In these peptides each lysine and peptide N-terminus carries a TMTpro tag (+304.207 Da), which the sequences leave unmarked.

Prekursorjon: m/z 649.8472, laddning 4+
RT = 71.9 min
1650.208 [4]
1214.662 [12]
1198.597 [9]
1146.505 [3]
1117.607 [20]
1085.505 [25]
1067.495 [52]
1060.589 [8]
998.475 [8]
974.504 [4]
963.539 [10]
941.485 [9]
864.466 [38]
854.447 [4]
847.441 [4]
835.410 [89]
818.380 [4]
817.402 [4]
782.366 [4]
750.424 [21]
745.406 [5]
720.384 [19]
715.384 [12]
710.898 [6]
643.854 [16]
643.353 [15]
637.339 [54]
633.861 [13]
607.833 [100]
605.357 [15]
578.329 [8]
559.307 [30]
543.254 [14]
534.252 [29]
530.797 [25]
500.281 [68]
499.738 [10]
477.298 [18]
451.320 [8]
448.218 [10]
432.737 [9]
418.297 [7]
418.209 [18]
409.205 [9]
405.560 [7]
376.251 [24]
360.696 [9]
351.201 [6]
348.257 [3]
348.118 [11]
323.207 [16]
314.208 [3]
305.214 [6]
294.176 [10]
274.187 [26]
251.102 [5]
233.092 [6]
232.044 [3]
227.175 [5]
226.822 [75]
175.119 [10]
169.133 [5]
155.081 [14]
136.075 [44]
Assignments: 175.119 [y1 +R], 274.187 [y2 +V], 500.281 [y4 +PE], 637.339 [y5 +H], 750.424 [y6 +I], 864.466 [y7 +N], 432.737 [y7++], 963.539 [y8 +V], 1060.589 [y9 +P], 530.797 [y9++], 1117.607 [y10 +G], 559.307 [y10++], 1214.662 [y11 +P], 607.833 [y11++], 405.560 [y11+++], 643.353 [y12++ +A], 376.251 [b1 +A], 477.298 [b2 +T], 605.357 [b3 +Q], 720.384 [b4 +D], 835.410 [b5 +D], 998.475 [b6 +Y], 1085.505 [b7 +S], 1198.597 [b8 +L], 847.441 [y7-NH3], 817.402 [b5-H2O], 818.380 [b5-NH3], 1067.495 [b7-H2O], 348.257 [a1], 155.081 [internal-PG], 227.175 [internal-LL], 233.092 [internal-YS-H2O], 251.102 [internal-YS], 314.208 [internal-SLL], 351.201 [internal-PGPV], 578.329 [internal-PGPVNI], 136.075 [imm. Y], 305.214 [cleaved tag], 643.854 [y12++ iso1]
Interpretation: ATQDDYSLLAPGPVNIHPEVR
Assignment confidence: 0.99
Chemical formula: C109[13C]7H183N29[15N]2O36
Calculated mass: 2595.3618 Da
Explained intensity: 74%
Source protein: Aspartate aminotransferase, putative (aspC, Q6MN04)
Taxon: Bdellovibrio bacteriovorus
Precursor neutral mass: 2595.360 Da
Residues the ladder does not order: P18-E19

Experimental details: This one is from Bdellovibrio bacteriovorus HD100. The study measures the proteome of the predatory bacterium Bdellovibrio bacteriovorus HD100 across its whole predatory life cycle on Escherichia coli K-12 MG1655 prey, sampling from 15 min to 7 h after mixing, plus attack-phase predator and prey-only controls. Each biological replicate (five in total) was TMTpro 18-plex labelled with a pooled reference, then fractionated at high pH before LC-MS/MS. Protein digestion was performed with trypsin. Measurements were performed with Orbitrap Fusion Lumos as the instrument.